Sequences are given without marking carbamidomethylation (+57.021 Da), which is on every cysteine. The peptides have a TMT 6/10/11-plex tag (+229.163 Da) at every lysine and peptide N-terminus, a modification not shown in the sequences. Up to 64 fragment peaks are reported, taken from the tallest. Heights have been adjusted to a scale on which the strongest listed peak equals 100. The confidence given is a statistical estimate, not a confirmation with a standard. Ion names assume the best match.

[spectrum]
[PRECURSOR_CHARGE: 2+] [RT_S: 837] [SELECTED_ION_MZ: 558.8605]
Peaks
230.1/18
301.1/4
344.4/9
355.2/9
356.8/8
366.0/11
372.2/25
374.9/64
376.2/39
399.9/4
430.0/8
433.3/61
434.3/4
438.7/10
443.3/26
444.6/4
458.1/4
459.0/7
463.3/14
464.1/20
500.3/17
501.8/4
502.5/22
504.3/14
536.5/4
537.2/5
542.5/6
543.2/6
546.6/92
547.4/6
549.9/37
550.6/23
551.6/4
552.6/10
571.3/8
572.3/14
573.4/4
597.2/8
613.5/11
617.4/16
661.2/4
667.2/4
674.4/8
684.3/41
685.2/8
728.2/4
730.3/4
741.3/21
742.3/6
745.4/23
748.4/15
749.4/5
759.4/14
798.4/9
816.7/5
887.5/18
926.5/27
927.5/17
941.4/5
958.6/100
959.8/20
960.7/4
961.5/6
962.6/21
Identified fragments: 376.2 (y1 +K), 433.3 (y2 +G), 546.6 (y3 +L), 617.4 (y4 +A), 745.4 (y5 +Q), 816.7 (y6 +A), 301.1 (b1 +A), 372.2 (b2 +A), 500.3 (b3 +Q), 571.3 (b4 +A), 684.3 (b5 +L), 741.3 (b6 +G), 344.4 (a2), 549.9 (prec-18^2+), 550.6 (prec-17^2+), 434.3 (y2 iso1), 685.2 (b5 iso1), 742.3 (b6 iso1)
Proposed sequence: AAQALGK
Probability correct: 0.99
Could also be: -
Mods: only the fixed ones | Molecular formula: C44[13C]8H91N11[15N]2O13 | Theoretical neutral mass: 1115.7068 Da | Share of listed intensity explained: 42% | Precursor neutral mass: 1115.706 Da | Peptide ends: one end was not made by the enzyme

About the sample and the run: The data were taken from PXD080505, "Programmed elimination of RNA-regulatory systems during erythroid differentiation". The study covers Homo sapiens and Mus musculus. Recorded for this sample: material: sorted blood reticulocytes; method: TMT multiplexed, SPS-MS3 with FAIMS; fraction: BPRP fraction 08. Proteins were subjected to digestion with trypsin. Precursors were fragmented using CID. Low-resolution MS/MS; allow 0.5 m/z on fragment masses.